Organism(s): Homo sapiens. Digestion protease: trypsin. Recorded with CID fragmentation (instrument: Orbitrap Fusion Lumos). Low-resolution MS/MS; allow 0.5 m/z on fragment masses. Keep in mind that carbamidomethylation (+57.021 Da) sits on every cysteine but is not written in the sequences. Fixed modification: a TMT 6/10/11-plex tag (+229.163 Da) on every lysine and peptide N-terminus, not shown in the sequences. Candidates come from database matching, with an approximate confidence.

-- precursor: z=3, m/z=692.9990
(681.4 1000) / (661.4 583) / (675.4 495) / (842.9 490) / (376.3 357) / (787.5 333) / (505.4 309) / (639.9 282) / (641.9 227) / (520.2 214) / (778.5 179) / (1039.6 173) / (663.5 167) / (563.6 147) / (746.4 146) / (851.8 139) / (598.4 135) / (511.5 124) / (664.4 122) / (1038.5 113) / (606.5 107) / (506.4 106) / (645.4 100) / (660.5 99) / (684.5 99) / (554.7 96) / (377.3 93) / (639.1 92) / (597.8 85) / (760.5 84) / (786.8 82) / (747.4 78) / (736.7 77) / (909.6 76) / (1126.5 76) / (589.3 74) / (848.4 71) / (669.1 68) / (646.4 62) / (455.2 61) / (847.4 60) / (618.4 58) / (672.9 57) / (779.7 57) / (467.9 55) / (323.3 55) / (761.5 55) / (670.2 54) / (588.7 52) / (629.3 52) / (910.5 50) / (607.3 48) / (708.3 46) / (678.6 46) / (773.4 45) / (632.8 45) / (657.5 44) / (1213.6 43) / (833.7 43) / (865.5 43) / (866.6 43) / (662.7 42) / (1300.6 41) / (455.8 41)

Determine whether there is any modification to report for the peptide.
No reportable modification.

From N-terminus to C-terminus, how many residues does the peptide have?
It has 14 residues.

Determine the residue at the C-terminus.
Lysine, symbol K.

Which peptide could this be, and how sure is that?
MEQQYESSSDGTEK, 99%

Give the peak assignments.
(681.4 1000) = none / (661.4 583) = none / (675.4 495) = none / (842.9 490) = none / (376.3 357) = y1 / (787.5 333) = none / (505.4 309) = y2 / (639.9 282) = none / (641.9 227) = none / (520.2 214) = y8^2+ or b6^2+ / (778.5 179) = y5 / (1039.6 173) = y8 / (663.5 167) = y4 / (563.6 147) = b7^2+ / (746.4 146) = b4 / (851.8 139) = b13^2+ / (598.4 135) = none / (511.5 124) = y8-H2O^2+ / (664.4 122) = none / (1038.5 113) = b6 / (606.5 107) = y3 / (506.4 106) = y2 isotope / (645.4 100) = y4-H2O / (660.5 99) = none / (684.5 99) = none / (554.7 96) = none / (377.3 93) = y1 isotope / (639.1 92) = none / (597.8 85) = b8-H2O^2+ / (760.5 84) = y5-H2O / (786.8 82) = b12^2+ / (747.4 78) = b4 isotope / (736.7 77) = none / (909.6 76) = b5 / (1126.5 76) = none / (589.3 74) = none / (848.4 71) = none / (669.1 68) = none / (646.4 62) = none / (455.2 61) = none / (847.4 60) = y6-H2O / (618.4 58) = b3 / (672.9 57) = none / (779.7 57) = y5 isotope / (467.9 55) = y7-H2O^2+ / (323.3 55) = none / (761.5 55) = none / (670.2 54) = none / (588.7 52) = none / (629.3 52) = none / (910.5 50) = b5 isotope / (607.3 48) = y3 isotope / (708.3 46) = none / (678.6 46) = none / (773.4 45) = none / (632.8 45) = none / (657.5 44) = y10-H2O^2+ / (1213.6 43) = none / (833.7 43) = none / (865.5 43) = y6 / (866.6 43) = none / (662.7 42) = none / (1300.6 41) = none / (455.8 41) = none